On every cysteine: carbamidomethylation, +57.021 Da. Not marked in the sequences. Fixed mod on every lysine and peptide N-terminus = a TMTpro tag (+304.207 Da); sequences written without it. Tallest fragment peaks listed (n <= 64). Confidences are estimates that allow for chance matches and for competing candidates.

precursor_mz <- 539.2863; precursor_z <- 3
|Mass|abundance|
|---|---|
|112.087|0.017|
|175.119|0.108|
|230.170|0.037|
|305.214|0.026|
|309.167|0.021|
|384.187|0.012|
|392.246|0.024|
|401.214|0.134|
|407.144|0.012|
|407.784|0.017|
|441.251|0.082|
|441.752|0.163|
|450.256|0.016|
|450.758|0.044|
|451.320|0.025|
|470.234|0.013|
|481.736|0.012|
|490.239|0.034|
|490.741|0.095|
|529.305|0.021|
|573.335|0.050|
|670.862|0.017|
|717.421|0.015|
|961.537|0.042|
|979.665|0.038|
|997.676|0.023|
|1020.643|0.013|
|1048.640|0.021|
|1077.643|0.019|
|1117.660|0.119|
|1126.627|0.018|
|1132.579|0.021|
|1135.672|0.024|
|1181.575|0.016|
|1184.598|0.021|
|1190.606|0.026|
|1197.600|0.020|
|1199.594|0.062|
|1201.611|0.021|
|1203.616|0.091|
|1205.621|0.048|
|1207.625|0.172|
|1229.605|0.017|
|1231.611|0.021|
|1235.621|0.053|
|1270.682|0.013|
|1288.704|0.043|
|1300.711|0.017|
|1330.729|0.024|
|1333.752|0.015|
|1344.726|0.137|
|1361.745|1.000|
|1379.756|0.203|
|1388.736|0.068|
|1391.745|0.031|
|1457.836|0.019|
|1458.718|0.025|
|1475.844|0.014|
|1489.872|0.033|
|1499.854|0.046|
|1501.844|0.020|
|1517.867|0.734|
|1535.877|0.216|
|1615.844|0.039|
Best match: SHSKS(ph)PER
Estimated probability: 0.90
Close rivals: none
Modifications: phosphorylation on S5; Mass error: -0.3 ppm; Intensity explained: 12%; Bond coverage: 5 of 7; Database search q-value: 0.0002; Protein match: Pre-mRNA-splicing factor 38A (Prpf38a, Q4FK66); Protein's organism: Mus musculus; Precursor neutral mass: 1614.837 Da
Peak annotations:
* 112.087 = immonium R-NH3
* 175.119 = y1
* 305.214 = intact tag
* 384.187 = y3-NH3
* 392.246 = b1
* 401.214 = y3
* 470.234 = y4-H3PO4
* 529.305 = b2
* 1020.643 = a4
* 1048.640 = b4
* 1117.660 = b5-H3PO4
* 1126.627 = y7-H3PO4
* 1615.844 = p

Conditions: Species: Mus musculus. Conditions of this sample: material: chondrocytes; extract: phosphopeptide enriched (Fe-NTA); fraction: 11. The digesting enzyme was trypsin. Data were collected on Orbitrap Fusion Lumos.